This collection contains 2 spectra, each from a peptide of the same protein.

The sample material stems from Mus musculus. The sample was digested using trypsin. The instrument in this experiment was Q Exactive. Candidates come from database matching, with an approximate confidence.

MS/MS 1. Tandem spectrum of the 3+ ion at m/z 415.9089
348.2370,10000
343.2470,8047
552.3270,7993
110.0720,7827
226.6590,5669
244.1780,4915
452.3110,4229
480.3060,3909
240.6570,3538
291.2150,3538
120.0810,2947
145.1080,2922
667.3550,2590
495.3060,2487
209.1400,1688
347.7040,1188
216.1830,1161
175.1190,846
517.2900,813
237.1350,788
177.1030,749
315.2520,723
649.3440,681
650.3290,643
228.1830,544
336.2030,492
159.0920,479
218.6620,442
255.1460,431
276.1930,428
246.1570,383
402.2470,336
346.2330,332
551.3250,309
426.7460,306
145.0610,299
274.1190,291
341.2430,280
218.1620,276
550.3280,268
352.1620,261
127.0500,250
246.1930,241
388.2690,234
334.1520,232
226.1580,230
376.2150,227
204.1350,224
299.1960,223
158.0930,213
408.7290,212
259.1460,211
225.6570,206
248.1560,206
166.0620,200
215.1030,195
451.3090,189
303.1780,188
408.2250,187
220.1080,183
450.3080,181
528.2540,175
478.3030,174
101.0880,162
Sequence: (+144.10)-VVHVN(+0.98)GFGK(+144.10)
How sure: 0.99
Peak assignments: [(291.2150, "y1"), (348.2370, "y2"), (495.3060, "y3"), (248.1560, "y3++"), (552.3270, "y4"), (667.3550, "y5"), (244.1780, "b1"), (343.2470, "b2"), (480.3060, "b3"), (240.6570, "b3++"), (347.7040, "b5++"), (376.2150, "b6++"), (650.3290, "y5-NH3"), (216.1830, "a1"), (315.2520, "a2"), (452.3110, "a3"), (209.1400, "int VH-CO"), (215.1030, "int VN(+0.98)"), (237.1350, "int VH"), (336.2030, "int VHV"), (352.1620, "int HVN(+0.98)"), (110.0720, "immonium H"), (120.0810, "immonium F"), (145.1080, "cleaved tag")]

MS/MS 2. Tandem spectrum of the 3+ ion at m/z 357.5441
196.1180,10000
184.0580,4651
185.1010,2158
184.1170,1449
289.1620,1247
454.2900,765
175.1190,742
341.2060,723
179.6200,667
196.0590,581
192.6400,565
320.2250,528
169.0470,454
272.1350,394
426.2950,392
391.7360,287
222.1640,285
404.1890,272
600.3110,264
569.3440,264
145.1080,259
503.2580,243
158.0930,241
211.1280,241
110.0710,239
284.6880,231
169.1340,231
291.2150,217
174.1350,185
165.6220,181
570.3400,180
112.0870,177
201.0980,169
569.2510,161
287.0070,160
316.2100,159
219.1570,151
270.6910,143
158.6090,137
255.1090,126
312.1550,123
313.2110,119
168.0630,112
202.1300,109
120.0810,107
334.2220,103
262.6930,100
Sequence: (+144.10)-GRIPVN(+0.98)NR
How sure: 0.99
Peak assignments: [(175.1190, "y1"), (289.1620, "y2"), (404.1890, "y3"), (503.2580, "y4"), (600.3110, "y5"), (202.1300, "b1"), (179.6200, "b2++"), (284.6880, "b4++"), (334.2220, "b5++"), (391.7360, "b6++"), (158.0930, "y1-NH3"), (272.1350, "y2-NH3"), (341.2060, "b2-NH3"), (454.2900, "b3-NH3"), (174.1350, "a1"), (312.1550, "int PVN(+0.98)"), (112.0870, "immonium R-NH3"), (145.1080, "cleaved tag")]

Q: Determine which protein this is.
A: Dihydrolipoyl dehydrogenase, mitochondrial (Dld, O08749).

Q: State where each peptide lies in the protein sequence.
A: VVHVNGFGK (147-155), GRIPVNNR (335-342).

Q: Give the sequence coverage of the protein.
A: Of 509 residues, they cover 17 (3%).